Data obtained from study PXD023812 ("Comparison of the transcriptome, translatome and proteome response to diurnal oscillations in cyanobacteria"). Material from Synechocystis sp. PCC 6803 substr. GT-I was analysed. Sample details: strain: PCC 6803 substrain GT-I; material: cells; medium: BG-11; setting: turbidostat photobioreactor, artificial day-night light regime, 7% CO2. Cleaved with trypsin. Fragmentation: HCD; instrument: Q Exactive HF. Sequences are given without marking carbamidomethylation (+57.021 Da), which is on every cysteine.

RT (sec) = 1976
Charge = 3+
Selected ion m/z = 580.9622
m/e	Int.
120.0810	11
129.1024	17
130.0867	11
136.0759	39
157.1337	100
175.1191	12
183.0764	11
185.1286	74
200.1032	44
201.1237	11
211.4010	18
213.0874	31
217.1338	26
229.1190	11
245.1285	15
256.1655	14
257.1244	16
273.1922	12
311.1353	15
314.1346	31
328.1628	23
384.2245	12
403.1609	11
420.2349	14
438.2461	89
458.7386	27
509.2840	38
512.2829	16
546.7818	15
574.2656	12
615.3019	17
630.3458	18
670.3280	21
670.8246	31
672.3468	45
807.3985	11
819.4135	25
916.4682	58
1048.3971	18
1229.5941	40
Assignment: ALAQQPDTPFYAPGHK
Estimated probability: 99%
Also possible: none
Modified residues: none | Calculated monoisotopic mass: 1739.8631 Da | Mass error: +0.9 ppm | From protein: Lysine decarboxylase (cad, P72774) | Order taken from the database: A1-L2, P6-T8, P13-K16
Peak labels: 438.2461 = y4, 509.2840 = y5, 672.3468 = y6, 819.4135 = y7, 916.4682 = y8, 458.7386 = y8^2, 1229.5941 = y11, 615.3019 = y11^2, 185.1286 = b2, 256.1655 = b3, 384.2245 = b4, 512.2829 = b5, 129.1024 = y1-H2O, 130.0867 = y1-NH3, 420.2349 = y4-H2O, 328.1628 = y6-NH3^2, 670.3280 = y12-H2O^2, 807.3985 = b8-H2O, 157.1337 = a2, 200.1032 = AQ internal, 213.0874 = PD internal, 217.1338 = PF-CO internal, 245.1285 = PF internal, 257.1244 = QQ internal, 314.1346 = PDT internal, 120.0810 = immonium F, 136.0759 = immonium Y, 670.8246 = y12-H2O^2 M+1